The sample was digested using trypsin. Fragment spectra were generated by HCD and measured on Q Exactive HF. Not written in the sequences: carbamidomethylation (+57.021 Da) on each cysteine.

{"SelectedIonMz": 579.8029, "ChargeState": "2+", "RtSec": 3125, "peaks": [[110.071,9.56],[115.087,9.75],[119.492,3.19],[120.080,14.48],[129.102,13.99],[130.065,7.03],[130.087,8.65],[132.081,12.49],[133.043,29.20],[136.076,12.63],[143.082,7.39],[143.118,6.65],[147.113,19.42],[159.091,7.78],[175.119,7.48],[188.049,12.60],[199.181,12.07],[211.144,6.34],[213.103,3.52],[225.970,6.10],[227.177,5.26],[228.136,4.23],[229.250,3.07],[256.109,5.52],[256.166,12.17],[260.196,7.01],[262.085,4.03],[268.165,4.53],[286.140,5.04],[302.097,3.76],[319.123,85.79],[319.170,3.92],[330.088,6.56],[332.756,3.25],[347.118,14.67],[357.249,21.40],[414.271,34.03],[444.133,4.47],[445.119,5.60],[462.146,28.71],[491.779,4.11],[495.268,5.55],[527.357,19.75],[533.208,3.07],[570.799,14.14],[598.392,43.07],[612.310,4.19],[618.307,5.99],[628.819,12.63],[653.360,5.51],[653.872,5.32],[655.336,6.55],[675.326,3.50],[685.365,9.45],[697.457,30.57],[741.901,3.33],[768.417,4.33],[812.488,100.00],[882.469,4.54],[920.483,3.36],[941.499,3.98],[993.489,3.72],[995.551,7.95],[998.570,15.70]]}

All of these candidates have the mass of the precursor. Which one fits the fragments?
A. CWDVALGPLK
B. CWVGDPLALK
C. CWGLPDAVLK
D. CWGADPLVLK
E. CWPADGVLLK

A, namely CWDVALGPLK. Count the b and y ions that match: 11 for A, 5 for B, 5 for C, 5 for D and 5 for E.

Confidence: very strong, 99%
Explained peaks:
812.49	y8
319.12	a2
598.39	y6
414.27	y4
697.46	y7
133.04	a1
462.15	b3
357.25	y3
527.36	y5
147.11	y1
998.57	y9
347.12	b2
570.80	parent-H2O^2
129.10	y1-H2O
130.09	y1-NH3
159.09	imm. W
260.20	y2
211.14	int(PL)
286.14	int(DVA)
268.17	int(LGP)
444.13	b3-H2O